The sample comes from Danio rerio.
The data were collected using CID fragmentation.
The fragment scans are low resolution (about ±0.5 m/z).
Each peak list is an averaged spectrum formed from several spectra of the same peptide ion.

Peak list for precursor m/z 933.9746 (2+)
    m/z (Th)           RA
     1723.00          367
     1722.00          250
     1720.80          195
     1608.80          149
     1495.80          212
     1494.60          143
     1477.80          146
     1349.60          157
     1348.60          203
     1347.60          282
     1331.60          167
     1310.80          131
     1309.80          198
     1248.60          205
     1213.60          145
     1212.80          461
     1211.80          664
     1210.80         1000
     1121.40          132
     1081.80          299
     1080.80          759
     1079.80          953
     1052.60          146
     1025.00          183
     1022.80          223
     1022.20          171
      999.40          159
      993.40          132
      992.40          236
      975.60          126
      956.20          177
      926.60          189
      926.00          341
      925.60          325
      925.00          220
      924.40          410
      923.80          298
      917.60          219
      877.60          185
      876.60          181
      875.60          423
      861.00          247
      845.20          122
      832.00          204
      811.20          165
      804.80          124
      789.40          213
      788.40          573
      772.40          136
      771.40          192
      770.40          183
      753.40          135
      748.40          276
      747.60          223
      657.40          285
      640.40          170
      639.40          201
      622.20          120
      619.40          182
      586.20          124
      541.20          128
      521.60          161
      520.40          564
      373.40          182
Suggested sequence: ADQDQVMGFQQVFLLK (prob. 99%)
Modified residues: none
Theoretical neutral mass: 1865.9346 Da
Explained intensity: 56%
Labelled peaks: [(1210.80, "y10"), (1079.80, "y9"), (1080.80, "y9 iso1"), (1211.80, "y10 iso1"), (788.40, "b7"), (520.40, "y4"), (875.60, "y7"), (657.40, "b6"), (1347.60, "b12"), (1722.00, "b15 iso1"), (992.40, "b9"), (747.60, "y6"), (1022.80, "y8"), (789.40, "b7 iso1"), (1248.60, "b11"), (1348.60, "b12 iso1"), (639.40, "b6-H2O"), (1309.80, "y11"), (1720.80, "b15"), (771.40, "b7-NH3"), (770.40, "b7-H2O"), (619.40, "y5"), (373.40, "y3"), (876.60, "y7 iso1"), (521.60, "y4 iso1"), (1477.80, "b13-NH3"), (993.40, "b9 iso1"), (1310.80, "y11 iso1"), (541.20, "b5-NH3")]